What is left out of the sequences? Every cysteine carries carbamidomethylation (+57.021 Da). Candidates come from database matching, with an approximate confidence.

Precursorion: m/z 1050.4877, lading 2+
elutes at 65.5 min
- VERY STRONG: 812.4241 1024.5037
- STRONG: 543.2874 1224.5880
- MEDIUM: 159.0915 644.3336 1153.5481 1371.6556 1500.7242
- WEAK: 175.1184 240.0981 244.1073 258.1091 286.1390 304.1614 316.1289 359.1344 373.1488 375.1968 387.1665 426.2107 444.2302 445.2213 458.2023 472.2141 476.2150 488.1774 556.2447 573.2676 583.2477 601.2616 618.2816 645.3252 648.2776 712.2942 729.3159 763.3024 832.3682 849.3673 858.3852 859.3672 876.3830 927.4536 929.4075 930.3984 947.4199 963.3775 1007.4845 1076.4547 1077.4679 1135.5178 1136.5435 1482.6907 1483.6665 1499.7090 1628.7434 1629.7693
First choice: LDGWEQFAEPDPATPAAER
Assignment confidence: firm, 99%
Modifications: none; Theoretical neutral mass: 2098.9596 Da; Share of listed intensity explained: 89%; Source protein: Uncharacterized protein (SMACR_00001, A0A8S8ZK00); Protein positions: 208-226; Observed mass: 2098.961 Da
Fragment matches: imm. W at 159.0915; y1 at 175.1184; internal EQ-H2O at 240.0981; internal GW at 244.1073; internal EQ at 258.1091; b3 at 286.1390; y2 at 304.1614; internal WE at 316.1289; internal DGW at 359.1344; internal GWE at 373.1488; y3 at 375.1968; b4 at 472.2141; internal EQFA at 476.2150; internal DGWE at 488.1774; y5 at 543.2874; a5 at 573.2676; b5-H2O at 583.2477; b5 at 601.2616; y6 at 644.3336; b6-NH3 at 712.2942; b6 at 729.3159; y8 at 812.4241; b7-H2O at 858.3852; b7-NH3 at 859.3672; b7 at 876.3830; y9 at 927.4536; b8-H2O at 929.4075; b8-NH3 at 930.3984; b8 at 947.4199; y10-NH3 at 1007.4845; y10 at 1024.5037; b9 at 1076.4547; y11-H2O at 1135.5178; y11 at 1153.5481; y12 at 1224.5880; y13 at 1371.6556; y14-NH3 at 1482.6907; y14 at 1499.7090; y15 at 1628.7434

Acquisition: Sample origin: Sordaria macrospora. Conditions of this sample: strain: R19027 (wild type); genotype: wild type; genome: PRJNA391581; material: mycelium; time: 7 days; medium: BMM liquid medium; method: trypsin digestion, pH 8. Digested with trypsin.